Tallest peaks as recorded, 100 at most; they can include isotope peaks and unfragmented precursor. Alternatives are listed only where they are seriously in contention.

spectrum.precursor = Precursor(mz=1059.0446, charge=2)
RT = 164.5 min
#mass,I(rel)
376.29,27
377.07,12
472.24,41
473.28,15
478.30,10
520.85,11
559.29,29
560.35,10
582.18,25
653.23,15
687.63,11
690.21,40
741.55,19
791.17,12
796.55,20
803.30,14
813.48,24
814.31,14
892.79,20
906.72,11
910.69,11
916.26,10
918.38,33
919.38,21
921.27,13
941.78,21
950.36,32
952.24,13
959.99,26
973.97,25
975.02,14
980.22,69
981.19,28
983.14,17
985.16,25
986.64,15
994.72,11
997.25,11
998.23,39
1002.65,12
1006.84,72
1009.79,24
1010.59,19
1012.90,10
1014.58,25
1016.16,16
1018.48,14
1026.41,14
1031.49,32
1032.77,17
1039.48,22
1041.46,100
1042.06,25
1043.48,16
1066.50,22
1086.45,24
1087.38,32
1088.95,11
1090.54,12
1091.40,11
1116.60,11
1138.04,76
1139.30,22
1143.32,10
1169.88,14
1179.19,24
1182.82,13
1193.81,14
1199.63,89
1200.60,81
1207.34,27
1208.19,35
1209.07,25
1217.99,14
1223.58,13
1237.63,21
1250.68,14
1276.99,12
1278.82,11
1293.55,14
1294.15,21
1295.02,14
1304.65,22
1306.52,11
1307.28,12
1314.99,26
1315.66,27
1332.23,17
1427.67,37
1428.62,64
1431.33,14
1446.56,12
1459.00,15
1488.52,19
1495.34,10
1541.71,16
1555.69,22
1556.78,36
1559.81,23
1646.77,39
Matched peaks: 472.24 is b2, 473.28 is b2 iso1, 559.29 is b3, 560.35 is b3 iso1, 690.21 is y6, 803.30 is y7, 918.38 is y8, 919.38 is y8 iso1, 1031.49 is y9, 1199.63 is b9, 1200.60 is b9 iso1, 1427.67 is b11, 1541.71 is y14-NH3
Plausible peptides:
1. (tmt)-EISPDTTLLDLQNNDIS - 75%
Precursor neutral mass: 2116.075 Da

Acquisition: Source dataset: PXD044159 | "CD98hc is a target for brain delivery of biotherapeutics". The sample derives from Homo sapiens. The proteins underwent trypsin digestion. Mass spectrometer Orbitrap Fusion, fragmentation CID. Low-resolution MS/MS; allow 0.5 m/z on fragment masses.